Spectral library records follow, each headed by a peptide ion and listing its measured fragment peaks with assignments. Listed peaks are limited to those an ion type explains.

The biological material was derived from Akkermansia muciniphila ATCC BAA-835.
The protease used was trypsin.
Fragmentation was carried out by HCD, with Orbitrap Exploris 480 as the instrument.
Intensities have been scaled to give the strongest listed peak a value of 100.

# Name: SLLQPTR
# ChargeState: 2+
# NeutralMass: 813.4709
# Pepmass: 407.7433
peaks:
173.13 -> I=95 <a2>
175.12 -> I=18 <y1>
201.12 -> I=44 <b2>
373.22 -> I=98 <y3>
501.28 -> I=44 <y4>
614.36 -> I=100 <y5>
P(correct): 0.98

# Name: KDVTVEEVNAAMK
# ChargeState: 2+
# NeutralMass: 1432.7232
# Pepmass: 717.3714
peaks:
101.11 -> I=11 <a1>
104.05 -> I=10 <immonium M>
129.10 -> I=100 <y1-H2O>
130.09 -> I=10 <y1-NH3>
147.11 -> I=26 <y1>
226.12 -> I=17 <b2-H2O>
227.10 -> I=8 <b2-NH3>
244.13 -> I=28 <b2>
278.15 -> I=27 <y2>
325.19 -> I=10 <b3-H2O>
343.20 -> I=36 <b3>
349.19 -> I=13 <y3>
420.23 -> I=11 <y4>
426.24 -> I=12 <b4-H2O>
444.25 -> I=15 <b4>
507.76 -> I=8 <b9++>
515.32 -> I=7 <a5>
525.31 -> I=13 <b5-H2O>
534.27 -> I=20 <y5>
543.32 -> I=21 <b5>
633.34 -> I=16 <y6>
672.36 -> I=8 <b6>
708.37 -> I=19 <precursor-H2O++>
708.86 -> I=26 <precursor-NH3++>
762.38 -> I=22 <y7>
801.40 -> I=11 <b7>
891.42 -> I=65 <y8>
900.47 -> I=11 <b8>
990.49 -> I=46 <y9>
1014.52 -> I=8 <b9>
1085.55 -> I=10 <b10>
1091.54 -> I=66 <y10>
1156.58 -> I=23 <b11>
1190.61 -> I=32 <y11>
1287.62 -> I=9 <b12>
1305.64 -> I=40 <y12>
P(correct): 0.99

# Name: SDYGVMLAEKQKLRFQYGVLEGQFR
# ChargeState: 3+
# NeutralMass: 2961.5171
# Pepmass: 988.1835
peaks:
136.08 -> I=35 <immonium Y>
175.12 -> I=9 <y1>
320.16 -> I=7 <YGV internal>
366.13 -> I=8 <b3>
423.15 -> I=50 <b4>
494.22 -> I=21 <a5>
504.21 -> I=8 <b5-H2O>
507.27 -> I=17 <y4>
522.22 -> I=35 <b5>
653.26 -> I=16 <b6>
750.39 -> I=10 <y12++>
766.35 -> I=9 <b7>
806.93 -> I=11 <y13++>
866.48 -> I=19 <y22+++>
870.98 -> I=15 <y14++>
905.49 -> I=9 <y8>
920.83 -> I=52 <y23+++>
935.01 -> I=24 <y15++>
982.18 -> I=11 <precursor-H2O+++>
982.52 -> I=31 <precursor-NH3+++>
999.06 -> I=35 <y16++>
1063.59 -> I=40 <y17++>
1068.55 -> I=7 <y9>
1099.11 -> I=90 <y18++>
1155.65 -> I=63 <y19++>
1221.17 -> I=100 <y20++>
1270.71 -> I=12 <y21++>
1299.22 -> I=26 <y22++>
P(correct): 0.99